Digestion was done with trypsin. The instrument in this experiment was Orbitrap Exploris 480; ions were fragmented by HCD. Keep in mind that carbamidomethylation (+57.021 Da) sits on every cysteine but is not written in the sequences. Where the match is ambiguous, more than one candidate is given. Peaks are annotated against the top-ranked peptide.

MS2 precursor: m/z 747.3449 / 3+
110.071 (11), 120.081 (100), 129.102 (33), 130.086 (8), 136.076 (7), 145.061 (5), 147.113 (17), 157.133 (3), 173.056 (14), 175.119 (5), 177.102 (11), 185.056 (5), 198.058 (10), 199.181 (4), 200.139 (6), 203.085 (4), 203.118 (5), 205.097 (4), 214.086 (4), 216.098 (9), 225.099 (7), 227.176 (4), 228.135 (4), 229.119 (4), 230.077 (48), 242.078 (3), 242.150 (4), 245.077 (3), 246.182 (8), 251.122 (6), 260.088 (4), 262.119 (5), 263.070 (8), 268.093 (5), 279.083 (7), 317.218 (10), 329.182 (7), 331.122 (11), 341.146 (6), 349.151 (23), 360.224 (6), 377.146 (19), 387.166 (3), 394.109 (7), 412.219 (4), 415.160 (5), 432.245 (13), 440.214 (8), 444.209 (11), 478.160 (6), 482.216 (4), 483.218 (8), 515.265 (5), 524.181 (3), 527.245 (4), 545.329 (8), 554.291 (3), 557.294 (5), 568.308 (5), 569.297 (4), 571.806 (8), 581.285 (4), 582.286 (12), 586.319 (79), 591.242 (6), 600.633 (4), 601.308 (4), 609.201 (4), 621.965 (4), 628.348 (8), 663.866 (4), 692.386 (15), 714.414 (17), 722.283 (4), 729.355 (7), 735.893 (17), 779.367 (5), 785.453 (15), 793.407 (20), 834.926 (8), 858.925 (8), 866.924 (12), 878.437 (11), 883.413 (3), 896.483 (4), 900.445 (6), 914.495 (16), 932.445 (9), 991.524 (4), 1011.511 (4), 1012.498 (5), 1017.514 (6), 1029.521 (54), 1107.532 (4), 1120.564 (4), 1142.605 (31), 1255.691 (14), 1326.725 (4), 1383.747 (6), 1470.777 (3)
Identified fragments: 147.113 -> y1 +K, 246.182 -> y2 +V, 360.224 -> y3 +N, 586.319 -> y5 +PE, 714.414 -> y6 +K, 785.453 -> y7 +A, 914.495 -> y8 +E, 1029.521 -> y9 +D, 515.265 -> y9^2, 1142.605 -> y10 +I, 571.806 -> y10^2, 1255.691 -> y11 +L, 628.348 -> y11^2, 1326.725 -> y12 +A, 663.866 -> y12^2, 1383.747 -> y13 +G, 1470.777 -> y14 +S, 735.893 -> y14^2, 793.407 -> y15^2 +D, 858.925 -> y16^2 +M, 932.445 -> y17^2 +M[+15.9949], 173.056 -> b2 +DG, 230.077 -> b3 +G, 377.146 -> b4 +F, 524.181 -> b5 +M[+15.9949], 129.102 -> y1-18, 130.086 -> y1-17, 568.308 -> y5-18, 569.297 -> y5-17, 896.483 -> y8-18, 1011.511 -> y9-18, 1012.498 -> y9-17, 900.445 -> y17-64^2, 145.061 -> a2, 349.151 -> a4, 177.102 -> int GF-28, 199.181 -> int LI-28, 200.139 -> int AK, 205.097 -> int GF, 216.098 -> int SGA, 227.176 -> int LI, 229.119 -> int ID, 242.078 -> int DSG-18, 242.150 -> int GAL, 245.077 -> int DE, 260.088 -> int DSG, 262.119 -> int GGF, 279.083 -> int M[+15.9949]M, 329.182 -> int EAK, 331.122 -> int DSGA, 341.146 -> int PEN, 394.109 -> int M[+15.9949]MD, 440.214 -> int PENV, 444.209 -> int DEAK, 120.081 -> imm F
Shortlist:
  DGGFM[+15.9949]MDSGALIDEAKPENVK (65%)
  DGGFMM[+15.9949]DSGALIDEAKPENVK (30%)
The doubt is over which residue is modified.
Neutral mass: 2239.013 Da